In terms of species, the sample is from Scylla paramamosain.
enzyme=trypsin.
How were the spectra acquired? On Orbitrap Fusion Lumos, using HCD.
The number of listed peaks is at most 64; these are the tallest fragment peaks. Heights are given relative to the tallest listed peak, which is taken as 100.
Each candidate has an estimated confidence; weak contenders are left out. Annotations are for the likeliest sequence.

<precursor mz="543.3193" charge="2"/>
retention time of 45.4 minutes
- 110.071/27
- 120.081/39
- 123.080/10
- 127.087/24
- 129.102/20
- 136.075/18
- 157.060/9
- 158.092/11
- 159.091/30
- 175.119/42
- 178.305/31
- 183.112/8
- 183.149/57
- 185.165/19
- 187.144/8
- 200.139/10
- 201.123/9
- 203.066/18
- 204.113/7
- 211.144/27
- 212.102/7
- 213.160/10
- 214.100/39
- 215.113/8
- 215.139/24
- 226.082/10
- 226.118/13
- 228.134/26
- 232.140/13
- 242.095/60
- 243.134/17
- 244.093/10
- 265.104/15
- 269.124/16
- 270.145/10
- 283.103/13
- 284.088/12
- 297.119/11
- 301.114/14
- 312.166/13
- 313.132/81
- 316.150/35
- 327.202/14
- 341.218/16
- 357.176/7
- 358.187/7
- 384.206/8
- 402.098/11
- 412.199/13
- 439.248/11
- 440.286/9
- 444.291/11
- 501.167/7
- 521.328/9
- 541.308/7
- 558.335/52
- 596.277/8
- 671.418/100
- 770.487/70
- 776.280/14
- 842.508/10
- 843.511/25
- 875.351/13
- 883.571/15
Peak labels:
m/z 175.119: y1 +R
m/z 232.140: y2 +G
m/z 444.291: y4 +LV
m/z 558.335: y5 +N
m/z 671.418: y6 +I
m/z 770.487: y7 +V
m/z 883.571: y8 +I
m/z 203.066: b2 +SD
m/z 316.150: b3 +I
m/z 158.092: y1-NH3
m/z 215.113: y2-NH3
m/z 541.308: y5-NH3
m/z 327.202: internal VIN
m/z 341.218: internal INL
m/z 440.286: internal IVIN
Proposed peptide: SDIVINLVGR
Posterior probability: 99%
Next best: nothing close
Chemical formula: C47H84N14O15; Calculated monoisotopic mass: 1084.6241 Da; Precursor mass error: -0.0 ppm; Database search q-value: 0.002; Protein: NADH dehydrogenase [ubiquinone] 1 alpha subcomplex subunit 9, mitochondrial (O3P69_008447, A0AAW0SLR9); Neutral mass: 1084.624 Da; Peptide ends: one end was not made by the enzyme